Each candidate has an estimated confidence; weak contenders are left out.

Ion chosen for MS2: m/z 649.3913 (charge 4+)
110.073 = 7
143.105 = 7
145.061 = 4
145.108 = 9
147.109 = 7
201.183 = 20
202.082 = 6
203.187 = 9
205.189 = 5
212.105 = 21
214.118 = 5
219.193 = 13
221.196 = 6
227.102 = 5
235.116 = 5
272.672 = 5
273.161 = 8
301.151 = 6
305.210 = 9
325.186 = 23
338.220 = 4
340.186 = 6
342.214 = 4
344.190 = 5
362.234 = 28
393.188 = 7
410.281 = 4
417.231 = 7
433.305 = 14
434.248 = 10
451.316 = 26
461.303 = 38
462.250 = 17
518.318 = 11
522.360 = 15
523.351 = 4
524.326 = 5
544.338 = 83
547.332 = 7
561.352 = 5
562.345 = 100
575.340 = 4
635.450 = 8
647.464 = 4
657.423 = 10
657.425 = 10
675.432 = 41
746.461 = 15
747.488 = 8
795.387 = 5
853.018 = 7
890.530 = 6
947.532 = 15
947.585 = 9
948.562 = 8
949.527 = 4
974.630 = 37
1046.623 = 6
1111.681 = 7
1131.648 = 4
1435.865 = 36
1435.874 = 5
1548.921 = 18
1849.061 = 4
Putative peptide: (itraq8)-GVTIASGGVLPNIHPELLAK(itraq8) (0.99)
Elemental formula: C104[13C]14H200N30[15N]2O32
Calculated mass: 2593.5417 Da
Intensity explained: 70%
Source protein: Core histone macro-H2A.1 (MACROH2A1, O75367)
Protein positions: 97-116
Precursor neutral mass: 2593.536 Da
Residues whose order the peaks leave open: S6-G7, P11-I13, P15-L17
Peak annotations:
y1 451.316
y2 522.360
y3 635.450
y6 974.630
y7 1111.681
y10 1435.865
y11 1548.921
y13++ 853.018
y15 1849.061
b1 362.234
b2 461.303
b3 562.345
b4 675.432
b5 746.461
b7 890.530
b8 947.532
b9 1046.623
y7-H2O++ 547.332
b3-H2O 544.338
b4-H2O 657.423
a2 433.305
int. SG 145.061
int. SGG 202.082
int. GGV 214.118
int. PE 227.102
int. SGGV 301.151
int. LPN 325.186
int. PEL 340.186
Imm-H 110.073
intact tag 305.210

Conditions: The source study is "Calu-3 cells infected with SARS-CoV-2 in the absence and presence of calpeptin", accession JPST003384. Species sampled: Homo sapiens. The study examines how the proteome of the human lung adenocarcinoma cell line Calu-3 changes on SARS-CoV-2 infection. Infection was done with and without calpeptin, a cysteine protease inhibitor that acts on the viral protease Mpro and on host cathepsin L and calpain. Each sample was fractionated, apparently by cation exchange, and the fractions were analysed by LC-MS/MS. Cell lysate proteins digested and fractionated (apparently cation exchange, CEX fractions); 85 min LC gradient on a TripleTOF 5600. The sample: strain: Calu-3; material: cells. Digestion: trypsin. Data acquired on TripleTOF 5600.